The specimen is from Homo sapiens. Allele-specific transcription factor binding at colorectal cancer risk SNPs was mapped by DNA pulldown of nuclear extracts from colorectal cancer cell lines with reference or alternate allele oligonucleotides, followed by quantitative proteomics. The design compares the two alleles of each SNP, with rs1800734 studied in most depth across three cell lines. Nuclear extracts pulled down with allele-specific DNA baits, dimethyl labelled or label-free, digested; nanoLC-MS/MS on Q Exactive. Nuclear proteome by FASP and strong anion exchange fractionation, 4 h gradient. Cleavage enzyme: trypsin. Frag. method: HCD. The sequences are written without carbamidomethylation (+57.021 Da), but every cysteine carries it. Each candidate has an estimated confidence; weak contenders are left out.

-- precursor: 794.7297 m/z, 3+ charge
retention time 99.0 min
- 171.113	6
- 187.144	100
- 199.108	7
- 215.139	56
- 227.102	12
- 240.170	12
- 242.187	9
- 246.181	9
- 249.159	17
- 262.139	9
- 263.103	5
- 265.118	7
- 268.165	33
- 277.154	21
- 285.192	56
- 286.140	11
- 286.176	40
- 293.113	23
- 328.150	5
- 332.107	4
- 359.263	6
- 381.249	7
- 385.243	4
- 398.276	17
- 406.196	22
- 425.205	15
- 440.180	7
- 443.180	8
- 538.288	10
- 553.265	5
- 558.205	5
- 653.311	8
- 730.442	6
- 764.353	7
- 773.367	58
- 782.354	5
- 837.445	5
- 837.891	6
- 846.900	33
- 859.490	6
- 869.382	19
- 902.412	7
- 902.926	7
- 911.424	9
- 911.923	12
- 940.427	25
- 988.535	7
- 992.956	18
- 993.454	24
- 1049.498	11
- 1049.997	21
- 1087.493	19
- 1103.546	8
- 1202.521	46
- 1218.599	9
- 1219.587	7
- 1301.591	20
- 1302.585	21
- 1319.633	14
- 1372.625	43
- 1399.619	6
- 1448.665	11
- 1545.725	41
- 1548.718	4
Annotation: 246.18: y2+ +VK, 359.26: y3+ +L, 730.44: y6+ +ENK, 859.49: y7+ +E, 988.54: y8+ +E, 1103.55: y9+ +D, 1218.60: y10+ +D, 1319.63: y11+ +T, 1448.67: y12+ +E, 1545.73: y13+ +P, 773.37: y13++, 846.90: y14++ +F, 911.42: y15++ +E, 992.96: y16++ +Y, 1049.50: y17++ +I, 285.19: b2+ +[+43.0058]-IK, 398.28: b3+ +I, 837.45: b6+ +YEF, 764.35: y13-H2O++, 837.89: y14-H2O++, 902.41: y15-H2O++, 268.17: b2-NH3+, 381.25: b3-NH3+, 328.15: int(PET), 332.11: int(TDD), 406.20: int(IYE), 440.18: int(YEF), 443.18: int(PETD), 553.27: int(IYEF), 558.21: int(PETDD), 911.92: y15++ isotope, 993.45: y16++ isotope, 1050.00: y17++ isotope
Shortlist:
  [+43.0058]-IKIYEFPETDDEEENKLVK [99%]
PTMs: carbamylation on the N-terminus
Chemical formula: C106H164N24O38
Calculated mass: 2381.1638 Da
Precursor error: +1.4 ppm
Bond coverage: 14 of 18
Source protein: Septin-7 (SEPTIN7, Q16181)
Position in protein: 220-238
Protein's organism: Homo sapiens
Measured neutral mass: 2381.167 Da
Residues whose order the peaks leave open: I1-K2, E14-K16, V18-K19